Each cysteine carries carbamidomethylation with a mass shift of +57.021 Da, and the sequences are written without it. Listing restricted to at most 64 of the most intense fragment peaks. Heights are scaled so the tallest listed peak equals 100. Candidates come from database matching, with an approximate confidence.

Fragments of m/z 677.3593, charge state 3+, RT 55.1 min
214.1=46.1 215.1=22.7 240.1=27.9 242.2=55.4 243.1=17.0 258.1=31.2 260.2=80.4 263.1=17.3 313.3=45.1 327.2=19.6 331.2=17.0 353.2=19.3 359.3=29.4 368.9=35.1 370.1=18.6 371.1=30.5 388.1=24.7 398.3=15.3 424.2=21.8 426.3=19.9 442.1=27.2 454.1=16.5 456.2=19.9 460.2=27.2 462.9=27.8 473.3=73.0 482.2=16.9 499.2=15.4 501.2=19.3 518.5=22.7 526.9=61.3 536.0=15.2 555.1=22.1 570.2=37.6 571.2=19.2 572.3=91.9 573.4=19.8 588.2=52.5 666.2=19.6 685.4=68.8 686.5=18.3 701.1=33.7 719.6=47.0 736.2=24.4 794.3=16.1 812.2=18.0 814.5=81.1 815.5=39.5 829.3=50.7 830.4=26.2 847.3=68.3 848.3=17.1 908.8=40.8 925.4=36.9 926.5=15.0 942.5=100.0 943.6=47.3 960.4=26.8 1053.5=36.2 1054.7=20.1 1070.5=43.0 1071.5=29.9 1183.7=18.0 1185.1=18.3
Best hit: TGTAEQMQIQQEIVNVLK 0.99
Modifications: none
Elemental formula: C86H148N24O30S
Calculated mass: 2029.0514 Da
Precursor mass error: +2.3 ppm
From protein: Iron-sulfur cluster carrier protein (salA, P50863)
Taxon: Bacillus subtilis
Precursor neutral mass: 2029.056 Da
Peak assignments:
242.2 y(2)-H2O
260.2 y(2)
331.2 b(4)
359.3 y(3)
442.1 b(5)-H2O
460.2 b(5)
473.3 y(4)
536.0 y(9)++ or b(10)-H2O++
570.2 b(6)-H2O
572.3 y(5)
573.4 y(5) isotope
588.2 b(6)
685.4 y(6)
686.5 y(6) isotope
814.5 y(7)
815.5 y(7) isotope
829.3 b(8)-H2O
830.4 b(8)-H2O isotope
847.3 b(8)
848.3 b(8) isotope
942.5 y(8)
943.6 y(8) isotope
960.4 b(9)
1070.5 y(9)
1071.5 y(9) isotope
1183.7 y(10)

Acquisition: The sample was prepared from Bacillus subtilis subsp. subtilis NCIB 3610 = ATCC 6051 = DSM 10. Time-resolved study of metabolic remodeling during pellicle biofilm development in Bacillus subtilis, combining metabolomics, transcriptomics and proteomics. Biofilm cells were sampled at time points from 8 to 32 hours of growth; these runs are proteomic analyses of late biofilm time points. Digestion of the proteins employed trypsin. Precursors were fragmented using HCD. Fragments were measured at unit resolution, so match them within 0.5 m/z.